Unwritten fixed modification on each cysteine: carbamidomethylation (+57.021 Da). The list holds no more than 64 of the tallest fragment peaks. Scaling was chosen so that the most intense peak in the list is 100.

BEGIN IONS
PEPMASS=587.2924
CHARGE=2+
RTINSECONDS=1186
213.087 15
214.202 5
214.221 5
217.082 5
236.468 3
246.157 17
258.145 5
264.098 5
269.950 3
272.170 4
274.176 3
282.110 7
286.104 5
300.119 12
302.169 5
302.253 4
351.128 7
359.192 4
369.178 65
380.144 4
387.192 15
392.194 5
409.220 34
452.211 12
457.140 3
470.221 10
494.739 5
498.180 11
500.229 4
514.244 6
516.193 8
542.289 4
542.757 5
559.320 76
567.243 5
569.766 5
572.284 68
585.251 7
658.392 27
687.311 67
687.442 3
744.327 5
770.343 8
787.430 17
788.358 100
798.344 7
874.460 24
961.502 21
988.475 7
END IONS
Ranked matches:
1) DPSSEVPSK[+72.0211]R, probability 90%
Elemental formula: C48H80N14O20
Calculated monoisotopic mass: 1172.5673 Da
Protein match: Structural maintenance of chromosomes protein 5 (SMC5, Q8IY18)
Protein positions: 23-32
Protein's organism: Homo sapiens
Order not fixed by the main ion series: D1-P2, P7-K9
Annotation:
- y4, 559.32
- y5, 658.39
- y6, 787.43
- y7, 874.46
- y8, 961.50
- b2, 213.09
- b3, 300.12
- b5, 516.19
- b9^2, 500.23
- y4-NH3, 542.29
- b3-H2O, 282.11
- b5-H2O, 498.18

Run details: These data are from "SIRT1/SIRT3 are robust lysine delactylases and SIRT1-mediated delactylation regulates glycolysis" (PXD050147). Sample: Homo sapiens. The study asks whether the sirtuins SIRT1 and SIRT3 remove lysine lactylation (Kla) and which proteins they target. Proteins from wild-type, SIRT1 knockout and SIRT3 knockout HepG2 cells were digested, and lactylated or acetylated peptides were enriched with pan-specific antibodies and quantified. HepG2 cell lysates were digested in solution with trypsin. Peptides were enriched with pan anti-Kla or pan anti-Kac antibody beads in NETN buffer, eluted with 0.1% TFA, and analysed label-free on a Q Exactive HF. Conditions of this sample: strain: HepG2; material: cells; health: hepatoblastoma; genotype: SIRT1 knockout; extract: lysine lactylation peptide enrichment (pan anti-Kla). Enzyme: trypsin. Recorded with HCD fragmentation (instrument: Q Exactive HF).